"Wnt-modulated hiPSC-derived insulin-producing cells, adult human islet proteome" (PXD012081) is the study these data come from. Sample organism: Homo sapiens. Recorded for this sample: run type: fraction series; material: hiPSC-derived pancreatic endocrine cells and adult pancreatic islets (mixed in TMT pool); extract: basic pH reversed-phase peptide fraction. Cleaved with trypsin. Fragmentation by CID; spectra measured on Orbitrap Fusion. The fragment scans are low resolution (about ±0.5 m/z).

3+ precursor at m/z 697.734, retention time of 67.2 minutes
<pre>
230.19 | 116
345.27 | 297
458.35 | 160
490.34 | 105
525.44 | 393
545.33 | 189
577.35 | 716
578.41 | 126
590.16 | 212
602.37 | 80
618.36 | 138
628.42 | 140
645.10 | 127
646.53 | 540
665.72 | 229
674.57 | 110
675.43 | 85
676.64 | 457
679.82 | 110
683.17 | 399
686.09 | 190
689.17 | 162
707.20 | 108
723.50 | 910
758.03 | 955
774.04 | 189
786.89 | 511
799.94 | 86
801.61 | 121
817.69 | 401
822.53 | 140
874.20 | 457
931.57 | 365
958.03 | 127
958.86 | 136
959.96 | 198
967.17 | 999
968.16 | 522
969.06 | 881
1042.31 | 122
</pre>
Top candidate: (tmt)-DLSTPGLEK(tmt)DSGGK(tmt), 0.99
Elemental formula: C82[13C]12H158N19[15N]3O30 | Matched intensity: 48% | Observed mass: 2090.180 Da
Matched peaks: 490.34 -> y3, 577.35 -> y4, 525.44 -> y6 2+, 590.16 -> y7 2+, 646.53 -> y8 2+, 723.50 -> y10 2+, 774.04 -> y11 2+, 817.69 -> y12 2+, 874.20 -> y13 2+, 345.27 -> b1, 458.35 -> b2, 545.33 -> b3, 758.03 -> b10 2+, 801.61 -> b11 2+, 628.42 -> b4-H2O, 578.41 -> y4 isotope